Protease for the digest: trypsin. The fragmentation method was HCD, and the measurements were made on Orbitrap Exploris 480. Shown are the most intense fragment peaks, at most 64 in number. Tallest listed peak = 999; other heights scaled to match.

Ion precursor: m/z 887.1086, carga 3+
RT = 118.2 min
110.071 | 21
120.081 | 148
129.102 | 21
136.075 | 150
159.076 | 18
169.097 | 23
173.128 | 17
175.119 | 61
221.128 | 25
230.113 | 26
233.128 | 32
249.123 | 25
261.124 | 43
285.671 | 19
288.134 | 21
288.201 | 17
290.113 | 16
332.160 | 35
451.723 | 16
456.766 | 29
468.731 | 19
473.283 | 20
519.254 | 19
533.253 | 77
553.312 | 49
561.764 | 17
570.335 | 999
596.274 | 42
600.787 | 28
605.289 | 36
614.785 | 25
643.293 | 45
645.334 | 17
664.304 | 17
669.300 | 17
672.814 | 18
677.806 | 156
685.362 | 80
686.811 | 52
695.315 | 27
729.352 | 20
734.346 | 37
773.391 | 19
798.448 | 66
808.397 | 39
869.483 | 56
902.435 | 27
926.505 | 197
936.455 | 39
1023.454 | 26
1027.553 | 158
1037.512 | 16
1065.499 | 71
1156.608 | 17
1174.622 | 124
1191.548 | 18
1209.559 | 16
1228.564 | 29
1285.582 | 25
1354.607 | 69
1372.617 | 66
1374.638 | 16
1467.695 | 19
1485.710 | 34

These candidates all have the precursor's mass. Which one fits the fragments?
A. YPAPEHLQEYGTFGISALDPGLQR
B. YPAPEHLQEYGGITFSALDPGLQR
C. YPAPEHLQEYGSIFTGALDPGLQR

YPAPEHLQEYGSIFTGALDPGLQR, labeled C.

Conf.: 99%
Peak identities:
y1 175.119
y4 473.283
y5 570.335
y5(2+) 285.671
y6 685.362
y7 798.448
y8 869.483
y9 926.505
y10 1027.553
y11 1174.622
b2 261.124
b3 332.160
b6 695.315
b7 808.397
b8 936.455
b8(2+) 468.731
b9 1065.499
b9(2+) 533.253
b10 1228.564
b10(2+) 614.785
b11 1285.582
b11(2+) 643.293
b12 1372.617
b12(2+) 686.811
b13 1485.710
y5-17 553.312
y11-18 1156.608
b12-18 1354.607
b12-18(2+) 677.806
b13-18 1467.695
b13-18(2+) 734.346
a2 233.128
int. TG 159.076
int. PA 169.097
int. FT-28 221.128
int. TGA 230.113
int. FT 249.123
int. PAPEHL 645.334
H immonium 110.071
F immonium 120.081
Y immonium 136.075